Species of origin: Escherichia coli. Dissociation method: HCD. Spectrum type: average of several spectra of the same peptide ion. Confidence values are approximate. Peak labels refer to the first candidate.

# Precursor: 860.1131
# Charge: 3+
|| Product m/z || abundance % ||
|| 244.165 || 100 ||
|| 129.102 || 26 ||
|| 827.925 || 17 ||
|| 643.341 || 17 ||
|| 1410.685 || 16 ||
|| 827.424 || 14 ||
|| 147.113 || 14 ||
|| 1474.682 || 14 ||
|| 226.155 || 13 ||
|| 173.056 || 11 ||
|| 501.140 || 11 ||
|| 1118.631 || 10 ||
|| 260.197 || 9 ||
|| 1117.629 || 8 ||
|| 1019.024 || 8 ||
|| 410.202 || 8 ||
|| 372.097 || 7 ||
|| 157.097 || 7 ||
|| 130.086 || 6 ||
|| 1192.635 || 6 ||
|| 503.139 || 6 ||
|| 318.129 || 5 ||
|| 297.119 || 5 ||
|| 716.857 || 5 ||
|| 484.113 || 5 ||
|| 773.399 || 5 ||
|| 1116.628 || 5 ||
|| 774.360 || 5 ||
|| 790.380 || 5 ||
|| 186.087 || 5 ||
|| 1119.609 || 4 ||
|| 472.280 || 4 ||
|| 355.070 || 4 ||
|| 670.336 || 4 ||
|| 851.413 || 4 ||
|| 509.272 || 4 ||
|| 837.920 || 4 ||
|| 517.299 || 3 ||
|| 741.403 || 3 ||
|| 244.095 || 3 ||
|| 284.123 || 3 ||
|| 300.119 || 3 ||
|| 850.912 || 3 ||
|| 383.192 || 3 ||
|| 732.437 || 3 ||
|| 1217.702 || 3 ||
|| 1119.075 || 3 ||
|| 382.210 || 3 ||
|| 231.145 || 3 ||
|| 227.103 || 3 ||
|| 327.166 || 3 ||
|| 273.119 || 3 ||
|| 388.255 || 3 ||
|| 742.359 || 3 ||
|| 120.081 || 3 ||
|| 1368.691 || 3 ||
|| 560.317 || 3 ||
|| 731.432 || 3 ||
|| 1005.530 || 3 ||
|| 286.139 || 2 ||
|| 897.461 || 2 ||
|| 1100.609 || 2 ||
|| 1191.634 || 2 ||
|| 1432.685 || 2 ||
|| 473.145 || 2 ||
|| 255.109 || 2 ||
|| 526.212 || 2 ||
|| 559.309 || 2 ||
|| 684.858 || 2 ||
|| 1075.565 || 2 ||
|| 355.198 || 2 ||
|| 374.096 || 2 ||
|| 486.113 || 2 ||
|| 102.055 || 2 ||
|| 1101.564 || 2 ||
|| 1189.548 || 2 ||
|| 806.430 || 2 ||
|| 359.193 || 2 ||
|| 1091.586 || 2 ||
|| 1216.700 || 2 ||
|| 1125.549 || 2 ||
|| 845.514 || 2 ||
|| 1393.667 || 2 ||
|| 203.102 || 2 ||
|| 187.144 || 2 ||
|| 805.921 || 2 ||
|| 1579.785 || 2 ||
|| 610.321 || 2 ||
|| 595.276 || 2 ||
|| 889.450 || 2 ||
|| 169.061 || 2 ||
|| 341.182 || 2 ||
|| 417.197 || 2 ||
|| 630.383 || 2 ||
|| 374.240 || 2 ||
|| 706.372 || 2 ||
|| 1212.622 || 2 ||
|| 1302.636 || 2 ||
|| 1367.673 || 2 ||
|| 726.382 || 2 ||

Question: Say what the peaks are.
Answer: 147.113 is y1+ +K; 260.197 is y2+ +L; 472.280 is y4+ +PD; 559.309 is y5+ +S; 706.372 is y6+ +F; 1005.530 is y9+ +GLE; 1579.785 is y14+; 897.461 is y16++ +TI; 1019.024 is y19++ +GSV; 1075.565 is y20++ +I; 1119.075 is y21++ +S; 157.097 is b2+ +GV; 130.086 is y1-NH3+; 1212.622 is b13-NH3+; 129.102 is a2+; 255.109 is GQS-H2O internal; 273.119 is GQS internal; 300.119 is SPD internal; 102.055 is imm(E); 120.081 is imm(F)

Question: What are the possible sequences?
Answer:
1. GVGQSIGSVTITETDKGLEFSPDLK: 99%

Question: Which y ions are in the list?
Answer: y1, y2, y4, y5, y6, y9, y14, y16, y19, y20 and y21.

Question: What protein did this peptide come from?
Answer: Superoxide dismutase [Cu-Zn] (sodC, P0AGD1), residues 33 to 57.